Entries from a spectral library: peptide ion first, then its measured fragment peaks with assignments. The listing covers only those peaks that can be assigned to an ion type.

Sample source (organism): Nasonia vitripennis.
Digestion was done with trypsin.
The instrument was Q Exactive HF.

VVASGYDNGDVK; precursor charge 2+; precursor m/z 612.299
171.15:1.000 "a2",129.10:0.855 "y1-H2O"
1025.45:0.739 "y10",199.14:0.623 "b2"
954.41:0.342 "y9",867.38:0.194 "y8"
136.08:0.104 "imm Y",147.11:0.086 "y1"
532.27:0.074 "y5",246.18:0.064 "y2"
810.37:0.064 "y7"
Conf.: 99%

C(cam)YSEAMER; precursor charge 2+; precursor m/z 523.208
296.11:1.000 "a2",722.31:0.921 "y6"
175.12:0.374 "y1",133.04:0.283 "a1"
136.08:0.258 "imm Y",506.24:0.249 "y4"
635.28:0.165 "y5",324.10:0.131 "b2"
885.37:0.106 "y7",102.06:0.084 "imm E"
84.04:0.083 "imm E-H2O",411.13:0.083 "b3"
435.20:0.081 "y3",158.09:0.054 "y1-NH3"
112.09:0.040 "imm R-NH3",304.16:0.033 "y2"
704.30:0.021 "y6-H2O",617.27:0.020 "y5-H2O"
393.12:0.020 "b3-H2O"
Conf.: 99%

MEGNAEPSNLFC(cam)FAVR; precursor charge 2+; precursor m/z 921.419
1210.60:1.000 "y10",1339.64:0.180 "y11"
799.39:0.104 "y6",261.09:0.097 "b2"
1410.68:0.079 "y12",652.32:0.076 "y5"
175.12:0.073 "y1",912.48:0.063 "y7"
372.15:0.057 "EGNA internal",243.11:0.055 "GNA internal"
486.16:0.051 "b5-NH3",1113.55:0.050 "y9"
615.21:0.049 "b6-NH3",233.10:0.044 "a2"
432.15:0.041 "b4",605.81:0.040 "y10++"
283.10:0.039 "EGN-H2O internal",1026.52:0.038 "y8"
1193.58:0.034 "y10-NH3",301.11:0.033 "EGN internal"
492.29:0.032 "y4",318.11:0.031 "b3"
632.23:0.030 "b6",345.22:0.029 "y3"
1322.62:0.028 "y11-NH3",415.12:0.028 "b4-NH3"
614.22:0.028 "b6-H2O",1321.63:0.026 "y11-H2O"
1192.59:0.022 "y10-H2O"
Conf.: 99%